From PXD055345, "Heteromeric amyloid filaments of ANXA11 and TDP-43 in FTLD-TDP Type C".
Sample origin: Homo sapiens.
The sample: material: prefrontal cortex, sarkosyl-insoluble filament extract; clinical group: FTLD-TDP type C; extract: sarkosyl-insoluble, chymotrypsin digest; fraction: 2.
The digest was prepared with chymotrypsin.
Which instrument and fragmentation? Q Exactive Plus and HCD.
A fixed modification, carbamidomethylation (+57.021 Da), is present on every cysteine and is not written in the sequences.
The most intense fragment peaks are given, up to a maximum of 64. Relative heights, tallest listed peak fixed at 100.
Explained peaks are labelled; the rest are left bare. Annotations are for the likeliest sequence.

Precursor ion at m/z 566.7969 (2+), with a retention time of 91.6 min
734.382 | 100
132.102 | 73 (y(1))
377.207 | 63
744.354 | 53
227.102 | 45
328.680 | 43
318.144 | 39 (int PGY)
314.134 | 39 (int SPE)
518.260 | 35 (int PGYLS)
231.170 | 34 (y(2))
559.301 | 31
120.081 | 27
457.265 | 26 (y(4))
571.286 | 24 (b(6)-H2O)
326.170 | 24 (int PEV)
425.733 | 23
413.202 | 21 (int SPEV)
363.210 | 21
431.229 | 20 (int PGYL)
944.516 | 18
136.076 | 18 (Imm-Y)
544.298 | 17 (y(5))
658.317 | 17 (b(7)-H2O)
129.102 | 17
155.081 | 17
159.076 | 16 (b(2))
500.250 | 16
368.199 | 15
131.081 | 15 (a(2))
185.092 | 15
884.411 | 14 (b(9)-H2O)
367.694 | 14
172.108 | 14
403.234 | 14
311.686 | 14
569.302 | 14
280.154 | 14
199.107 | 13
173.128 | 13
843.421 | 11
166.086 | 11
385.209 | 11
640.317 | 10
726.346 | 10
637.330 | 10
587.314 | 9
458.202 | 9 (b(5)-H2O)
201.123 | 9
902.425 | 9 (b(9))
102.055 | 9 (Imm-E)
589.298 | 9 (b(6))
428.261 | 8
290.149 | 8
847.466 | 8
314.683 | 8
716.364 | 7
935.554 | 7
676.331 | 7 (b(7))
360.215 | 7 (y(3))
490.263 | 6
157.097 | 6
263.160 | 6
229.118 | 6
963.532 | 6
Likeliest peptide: GTPGYLSPEVL (prob. 80%); alternatively TPNYLSPEVL (prob. 15%)
The evidence is split between these peptides.